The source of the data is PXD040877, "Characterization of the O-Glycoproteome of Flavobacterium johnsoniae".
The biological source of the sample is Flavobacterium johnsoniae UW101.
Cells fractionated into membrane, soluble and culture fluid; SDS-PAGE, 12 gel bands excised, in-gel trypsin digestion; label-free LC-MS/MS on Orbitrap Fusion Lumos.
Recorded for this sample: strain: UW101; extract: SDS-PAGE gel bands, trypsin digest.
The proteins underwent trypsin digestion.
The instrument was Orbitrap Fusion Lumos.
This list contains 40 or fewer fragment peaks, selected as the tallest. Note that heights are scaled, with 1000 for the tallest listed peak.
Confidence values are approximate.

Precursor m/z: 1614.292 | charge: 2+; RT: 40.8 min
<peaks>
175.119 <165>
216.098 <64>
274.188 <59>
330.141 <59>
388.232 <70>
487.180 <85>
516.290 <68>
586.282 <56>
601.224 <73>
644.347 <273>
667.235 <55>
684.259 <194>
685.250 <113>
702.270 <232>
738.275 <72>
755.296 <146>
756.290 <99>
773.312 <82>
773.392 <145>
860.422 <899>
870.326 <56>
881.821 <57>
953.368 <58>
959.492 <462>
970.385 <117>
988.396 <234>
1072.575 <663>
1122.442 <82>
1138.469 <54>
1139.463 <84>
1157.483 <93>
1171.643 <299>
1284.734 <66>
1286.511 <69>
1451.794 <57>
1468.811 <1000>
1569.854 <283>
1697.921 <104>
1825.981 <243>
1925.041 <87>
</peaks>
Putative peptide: [Acetyl]-DSQNNTANTSVEVQQTPSLVIVSEQQNVR
Probability correct: 80%
Runners-up: other, 20%
Precursor neutral mass: 3226.569 Da
What each peak is:
<peaks>
175.119 <165> y1+
216.098 <64> SQ internal
274.188 <59> y2+
330.141 <59> SQN internal
388.232 <70> y3+
487.180 <85> b4+
516.290 <68> y4+
586.282 <56> ?
601.224 <73> b5+
644.347 <273> y5+
667.235 <55> ?
684.259 <194> b6-H2O+
685.250 <113> b6-NH3+
702.270 <232> b6+
738.275 <72> ?
755.296 <146> b7-H2O+
756.290 <99> ?
773.312 <82> b7+
773.392 <145> y6+
860.422 <899> y7+
870.326 <56> b8-NH3+
881.821 <57> ?
953.368 <58> ?
959.492 <462> y8+
970.385 <117> b9-H2O+
988.396 <234> b9+
1072.575 <663> y9+
1122.442 <82> ?
1138.469 <54> ?
1139.463 <84> ?
1157.483 <93> ?
1171.643 <299> y10+
1284.734 <66> y11+
1286.511 <69> b12-NH3+
1451.794 <57> y13-NH3+
1468.811 <1000> y13+
1569.854 <283> y14+
1697.921 <104> y15+
1825.981 <243> y16+
1925.041 <87> y17+
</peaks>